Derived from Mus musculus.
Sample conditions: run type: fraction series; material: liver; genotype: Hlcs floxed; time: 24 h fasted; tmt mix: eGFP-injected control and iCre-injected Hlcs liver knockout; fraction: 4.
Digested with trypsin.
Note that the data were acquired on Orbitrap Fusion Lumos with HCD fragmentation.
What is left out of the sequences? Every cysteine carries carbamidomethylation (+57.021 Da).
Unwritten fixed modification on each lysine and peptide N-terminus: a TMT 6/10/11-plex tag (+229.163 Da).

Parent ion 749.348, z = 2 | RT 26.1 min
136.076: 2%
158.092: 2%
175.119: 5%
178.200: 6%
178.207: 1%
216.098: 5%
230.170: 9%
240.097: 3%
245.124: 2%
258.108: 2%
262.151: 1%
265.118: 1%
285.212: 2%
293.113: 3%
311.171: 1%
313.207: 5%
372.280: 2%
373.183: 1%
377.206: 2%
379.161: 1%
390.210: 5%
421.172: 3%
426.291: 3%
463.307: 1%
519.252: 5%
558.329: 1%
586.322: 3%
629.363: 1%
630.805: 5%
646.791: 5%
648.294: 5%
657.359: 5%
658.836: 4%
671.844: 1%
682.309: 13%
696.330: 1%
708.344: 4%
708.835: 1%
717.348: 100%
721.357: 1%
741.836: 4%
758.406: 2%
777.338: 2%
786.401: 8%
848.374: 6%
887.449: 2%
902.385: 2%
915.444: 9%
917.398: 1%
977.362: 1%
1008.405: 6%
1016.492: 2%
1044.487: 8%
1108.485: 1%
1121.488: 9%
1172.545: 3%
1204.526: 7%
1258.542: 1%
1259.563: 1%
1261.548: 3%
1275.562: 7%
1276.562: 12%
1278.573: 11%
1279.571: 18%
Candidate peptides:
1. M(+15.99)LCAEEEQSR, 0.99
Elemental formula: C56[13C]4H101N16[15N]O23S2 | Intensity explained: 57% | Cleavages seen: 9 of 9 | Precursor neutral mass: 1496.681 Da
Fragment assignments: 158.092 y1-17, 175.119 y1, 230.170 tag ion, 245.124 y2-17, 262.151 y2, 373.183 y3-17, 377.206 b1, 390.210 y3, 426.291 b2-64, 519.252 y4, 586.322 b3-64, 648.294 y5, 657.359 b4-64, 717.348 prec-64(2+), 721.357 b4, 777.338 y6, 786.401 b5-64, 848.374 y7, 915.444 b6-64, 1008.405 y8, 1044.487 b7-64, 1108.485 b7, 1121.488 y9, 1172.545 b8-64